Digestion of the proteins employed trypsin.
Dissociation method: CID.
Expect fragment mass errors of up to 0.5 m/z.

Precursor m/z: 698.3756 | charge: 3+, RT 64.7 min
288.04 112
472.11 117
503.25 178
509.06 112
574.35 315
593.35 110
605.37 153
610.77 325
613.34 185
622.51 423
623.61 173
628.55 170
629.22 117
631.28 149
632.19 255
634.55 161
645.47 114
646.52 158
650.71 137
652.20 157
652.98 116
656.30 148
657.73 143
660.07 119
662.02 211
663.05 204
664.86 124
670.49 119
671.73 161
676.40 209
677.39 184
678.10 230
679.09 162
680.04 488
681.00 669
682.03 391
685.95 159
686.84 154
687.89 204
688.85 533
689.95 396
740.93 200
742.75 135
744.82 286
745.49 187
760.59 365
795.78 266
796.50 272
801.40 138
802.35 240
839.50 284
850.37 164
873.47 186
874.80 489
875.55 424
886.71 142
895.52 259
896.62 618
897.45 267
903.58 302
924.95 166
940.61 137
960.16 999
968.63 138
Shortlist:
1) SSAVFLPHGPGAVADIASQIR (confidence 0.99)
Precursor error: -0.7 ppm | Intensity explained: 33% | Backbone bonds with an ion: 9 of 20 | Precursor neutral mass: 2092.105 Da | Residues the ladder does not order: S1-V4, P7-G9, P10-V13, D15-I16, S18-Q19, I20-R21
Identified fragments:
y4+	503.25
y5+	574.35
y7+	802.35
y8+	873.47
y16++	801.40
y17++	874.80
b6+	605.37
b9+	896.62
b13++	610.77
b14++	646.52
b16++	760.59
b19++	903.58
y2+ or y5++	288.04
b8+ or b18++	839.50
y19++ or b20++	960.16
b9+ M+1	897.45